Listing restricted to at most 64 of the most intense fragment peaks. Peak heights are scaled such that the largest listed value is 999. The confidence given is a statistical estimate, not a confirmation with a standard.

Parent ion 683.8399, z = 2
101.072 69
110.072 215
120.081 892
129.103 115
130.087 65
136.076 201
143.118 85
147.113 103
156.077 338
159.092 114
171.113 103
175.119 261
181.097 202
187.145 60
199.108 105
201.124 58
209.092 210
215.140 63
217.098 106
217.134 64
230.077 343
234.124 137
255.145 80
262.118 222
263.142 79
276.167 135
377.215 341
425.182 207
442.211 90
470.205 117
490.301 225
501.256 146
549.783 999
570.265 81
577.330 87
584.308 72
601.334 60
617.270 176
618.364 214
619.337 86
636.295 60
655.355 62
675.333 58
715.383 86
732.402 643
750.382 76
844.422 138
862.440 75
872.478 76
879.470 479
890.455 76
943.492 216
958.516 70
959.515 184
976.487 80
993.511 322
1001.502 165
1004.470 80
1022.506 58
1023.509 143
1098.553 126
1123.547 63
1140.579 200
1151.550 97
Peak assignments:
m/z 101.072: imm(Q)
m/z 120.081: imm(F)
m/z 175.119: y1
m/z 187.145: int LT-28
m/z 199.108: a2
m/z 209.092: b2-18
m/z 215.140: int LT
m/z 234.124: int FN-28
m/z 262.118: int FN
m/z 276.167: y2
m/z 377.215: y3
m/z 470.205: b4-18
m/z 490.301: y4
m/z 601.334: y5-17
m/z 617.270: b5-18
m/z 618.364: y5
m/z 675.333: precursor-17^2
m/z 732.402: y6
m/z 862.440: y7-17
m/z 879.470: y7
m/z 976.487: y8-17
m/z 993.511: y8
m/z 1123.547: y9-17
m/z 1140.579: y9
Proposed peptides:
  EPFNFNQLTTR (near certain, 99%)
Formula: C61H91N17O19; Precursor error: -1.8 ppm; Share of listed intensity explained: 48%; Backbone bonds with an ion: 9 of 10; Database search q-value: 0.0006; Neutral mass: 1365.665 Da; Order not shown by the fragments: E1-P2

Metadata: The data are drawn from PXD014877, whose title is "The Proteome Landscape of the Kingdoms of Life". The sample: organism: Gallus gallus; fraction: high-pH fraction 7. The digest was prepared with trypsin. Fragmentation by HCD; spectra measured on Q Exactive.